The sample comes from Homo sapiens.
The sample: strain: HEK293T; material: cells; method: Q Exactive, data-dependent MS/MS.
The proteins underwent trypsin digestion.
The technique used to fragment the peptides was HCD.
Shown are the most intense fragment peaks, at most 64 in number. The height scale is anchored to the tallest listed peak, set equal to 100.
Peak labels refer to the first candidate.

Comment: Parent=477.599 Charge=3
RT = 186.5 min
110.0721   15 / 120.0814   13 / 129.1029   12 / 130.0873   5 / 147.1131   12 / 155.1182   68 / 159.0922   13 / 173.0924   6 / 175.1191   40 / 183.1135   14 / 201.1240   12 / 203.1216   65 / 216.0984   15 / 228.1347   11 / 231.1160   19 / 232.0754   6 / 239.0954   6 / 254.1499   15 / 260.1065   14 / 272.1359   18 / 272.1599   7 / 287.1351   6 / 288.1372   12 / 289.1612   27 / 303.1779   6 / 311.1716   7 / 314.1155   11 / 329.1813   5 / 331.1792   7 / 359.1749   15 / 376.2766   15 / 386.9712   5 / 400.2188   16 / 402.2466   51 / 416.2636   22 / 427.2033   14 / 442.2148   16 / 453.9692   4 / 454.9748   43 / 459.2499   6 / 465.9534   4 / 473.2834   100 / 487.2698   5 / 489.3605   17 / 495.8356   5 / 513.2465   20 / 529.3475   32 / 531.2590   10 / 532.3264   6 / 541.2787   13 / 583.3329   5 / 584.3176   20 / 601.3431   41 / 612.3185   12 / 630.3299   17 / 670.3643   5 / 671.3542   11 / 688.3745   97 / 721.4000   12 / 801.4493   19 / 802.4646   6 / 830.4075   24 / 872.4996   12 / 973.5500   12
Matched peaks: 175.1191 [y1], 289.1612 [y2], 402.2466 [y3], 473.2834 [y4], 601.3431 [y5], 688.3745 [y6], 801.4493 [y7], 872.4996 [y8], 973.5500 [y9], 487.2698 [y9^2], 231.1160 [b2], 288.1372 [b3], 359.1749 [b4], 630.3299 [b7], 272.1359 [y2-NH3], 584.3176 [y5-NH3], 670.3643 [y6-H2O], 671.3542 [y6-NH3], 541.2787 [b6-H2O], 612.3185 [b7-H2O], 203.1216 [a2], 331.1792 [a4], 173.0924 [internal TA], 183.1135 [internal VT-H2O], 201.1240 [internal VT], 216.0984 [internal SQ], 228.1347 [internal LN], 254.1499 [internal AVT-H2O], 260.1065 [internal MGA], 272.1599 [internal AVT], 287.1351 [internal SQA], 311.1716 [internal LSQ-H2O], 329.1813 [internal LSQ], 400.2188 [internal ALSQ]
Interpretation: VMGAVTALSQALNR
How sure: almost certain
Elemental formula: C60H107N19O19S; Intensity explained: 63%; Bond coverage: 12 of 13; Protein: NF-kappa-B inhibitor-like protein 1 (NFKBIL1, Q9UBC1); Neutral mass: 1429.775 Da; Stretches of unproven order: V1-M2